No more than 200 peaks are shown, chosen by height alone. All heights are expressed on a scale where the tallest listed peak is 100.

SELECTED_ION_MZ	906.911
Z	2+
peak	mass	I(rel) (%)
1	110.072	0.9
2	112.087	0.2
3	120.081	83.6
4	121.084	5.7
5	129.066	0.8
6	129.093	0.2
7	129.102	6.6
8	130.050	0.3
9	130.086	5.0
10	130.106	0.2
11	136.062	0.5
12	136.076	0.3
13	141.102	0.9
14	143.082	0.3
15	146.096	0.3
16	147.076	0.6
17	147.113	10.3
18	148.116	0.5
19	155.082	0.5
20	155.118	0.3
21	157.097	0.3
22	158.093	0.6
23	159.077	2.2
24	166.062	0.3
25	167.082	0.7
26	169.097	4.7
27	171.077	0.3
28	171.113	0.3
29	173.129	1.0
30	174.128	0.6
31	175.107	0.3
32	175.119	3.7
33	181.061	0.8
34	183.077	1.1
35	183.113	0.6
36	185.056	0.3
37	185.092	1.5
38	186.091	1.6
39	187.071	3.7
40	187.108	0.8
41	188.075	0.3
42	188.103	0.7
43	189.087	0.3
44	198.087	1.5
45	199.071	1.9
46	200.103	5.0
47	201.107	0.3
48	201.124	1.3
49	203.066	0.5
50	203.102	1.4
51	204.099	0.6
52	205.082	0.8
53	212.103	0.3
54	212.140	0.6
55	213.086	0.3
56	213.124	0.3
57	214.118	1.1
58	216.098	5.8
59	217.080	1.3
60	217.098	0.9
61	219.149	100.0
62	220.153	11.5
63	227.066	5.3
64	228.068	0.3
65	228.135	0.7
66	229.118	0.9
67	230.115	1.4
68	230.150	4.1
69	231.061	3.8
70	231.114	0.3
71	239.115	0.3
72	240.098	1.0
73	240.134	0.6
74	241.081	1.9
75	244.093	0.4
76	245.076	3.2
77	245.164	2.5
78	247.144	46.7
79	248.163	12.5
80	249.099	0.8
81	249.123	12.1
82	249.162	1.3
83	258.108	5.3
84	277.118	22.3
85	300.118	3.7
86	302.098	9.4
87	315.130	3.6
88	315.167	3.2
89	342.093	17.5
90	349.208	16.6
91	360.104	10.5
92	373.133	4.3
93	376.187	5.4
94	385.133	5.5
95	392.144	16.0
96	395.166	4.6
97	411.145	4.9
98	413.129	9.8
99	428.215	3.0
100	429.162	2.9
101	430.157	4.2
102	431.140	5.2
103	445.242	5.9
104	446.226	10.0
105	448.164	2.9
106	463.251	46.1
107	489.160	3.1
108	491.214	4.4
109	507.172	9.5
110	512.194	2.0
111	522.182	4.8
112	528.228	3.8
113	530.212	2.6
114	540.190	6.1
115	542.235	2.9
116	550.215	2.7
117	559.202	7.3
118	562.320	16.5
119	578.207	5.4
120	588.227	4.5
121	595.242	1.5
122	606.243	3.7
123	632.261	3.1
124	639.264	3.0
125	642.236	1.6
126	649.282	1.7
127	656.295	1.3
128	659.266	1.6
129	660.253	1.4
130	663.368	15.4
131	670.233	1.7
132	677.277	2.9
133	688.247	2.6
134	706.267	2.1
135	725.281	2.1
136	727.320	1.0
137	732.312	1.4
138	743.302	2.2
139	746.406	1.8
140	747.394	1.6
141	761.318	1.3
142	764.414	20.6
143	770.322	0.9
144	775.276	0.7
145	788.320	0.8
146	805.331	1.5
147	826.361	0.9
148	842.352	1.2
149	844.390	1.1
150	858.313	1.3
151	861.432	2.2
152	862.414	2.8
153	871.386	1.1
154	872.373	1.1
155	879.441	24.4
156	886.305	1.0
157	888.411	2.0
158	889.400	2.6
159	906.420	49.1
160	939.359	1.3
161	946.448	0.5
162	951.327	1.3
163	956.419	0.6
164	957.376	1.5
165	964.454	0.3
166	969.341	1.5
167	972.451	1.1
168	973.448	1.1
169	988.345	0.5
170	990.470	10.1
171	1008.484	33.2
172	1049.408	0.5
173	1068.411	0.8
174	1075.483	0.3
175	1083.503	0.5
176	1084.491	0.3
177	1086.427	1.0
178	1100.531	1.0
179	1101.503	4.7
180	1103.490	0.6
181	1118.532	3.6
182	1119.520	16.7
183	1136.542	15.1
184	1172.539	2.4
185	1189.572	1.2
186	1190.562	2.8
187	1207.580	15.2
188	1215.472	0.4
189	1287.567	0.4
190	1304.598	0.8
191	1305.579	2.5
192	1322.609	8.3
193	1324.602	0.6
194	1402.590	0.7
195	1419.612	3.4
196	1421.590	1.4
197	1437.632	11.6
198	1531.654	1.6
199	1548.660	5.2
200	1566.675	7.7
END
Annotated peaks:
* 147.113 = y1
* 248.163 = y2
* 349.208 = y3
* 463.251 = y4
* 562.320 = y5
* 663.368 = y6
* 764.414 = y7
* 879.441 = y8
* 1008.484 = y9
* 1136.542 = y10
* 1207.580 = y11
* 1322.609 = y12
* 1437.632 = y13
* 1566.675 = y14
* 247.144 = b2
* 376.187 = b3
* 491.214 = b4
* 606.243 = b5
* 677.277 = b6
* 805.331 = b7
* 1049.408 = b9
* 129.102 = y1-H2O
* 130.086 = y1-NH3
* 230.150 = y2-H2O
* 445.242 = y4-H2O
* 446.226 = y4-NH3
* 746.406 = y7-H2O
* 747.394 = y7-NH3
* 861.432 = y8-H2O
* 862.414 = y8-NH3
* 990.470 = y9-H2O
* 1118.532 = y10-H2O
* 1119.520 = y10-NH3
* 1189.572 = y11-H2O
* 1190.562 = y11-NH3
* 1304.598 = y12-H2O
* 1305.579 = y12-NH3
* 1419.612 = y13-H2O
* 588.227 = b5-H2O
* 659.266 = b6-H2O
* 219.149 = a2
* 649.282 = a6
* 159.077 = int DA-CO
* 173.129 = int TV-CO
* 175.107 = int TT-CO
* 183.113 = int TV-H2O
* 185.092 = int TT-H2O
* 187.071 = int DA
* 188.103 = int NT-CO
* 189.087 = int DT-CO
* 198.087 = int NT-H2O
* 199.071 = int DT-H2O
* 200.103 = int AQ
* 201.124 = int TV
* 203.066 = int DD-CO
* 203.102 = int TT
* 214.118 = int VN
* 216.098 = int NT
* 217.080 = int DT
* 227.066 = int ED-H2O
* 230.115 = int QE-CO
* 231.061 = int DD
* 240.098 = int QE-H2O
* 245.076 = int ED
* 249.123 = int FE-CO
* 258.108 = int QE
* 277.118 = int FE
* 302.098 = int DDA
* 315.130 = int DAQ
* 315.167 = int TVN
* 342.093 = int EDD-H2O
* 360.104 = int EDD
* 373.133 = int QED
* 392.144 = int FED
* 430.157 = int DDAQ
* 431.140 = int EDDA
* 507.172 = int FEDD
* 120.081 = F immonium
* 121.084 = F immonium 13C
* 130.106 = y1-H2O 13C
* 148.116 = y1 13C
* 188.075 = int DA 13C
* 201.107 = int AQ 13C
* 220.153 = a2 13C
* 228.068 = int ED-H2O 13C
Match: VFEDDAQEDTTVNTTK
Est. probability: 99%
Modified residues: none; Formula: C75H117N19O33; Monoisotopic mass: 1811.8061 Da; Cleavages seen: 14 of 15; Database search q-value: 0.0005; Observed mass: 1811.807 Da; Stretches of unproven order: V1-F2

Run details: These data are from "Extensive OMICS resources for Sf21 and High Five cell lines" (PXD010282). Species in the dataset: Spodoptera frugiperda and Trichoplusia ni. Proteins were subjected to digestion with trypsin. Fragments with a clear isotope pattern were recalculated as singly charged ions.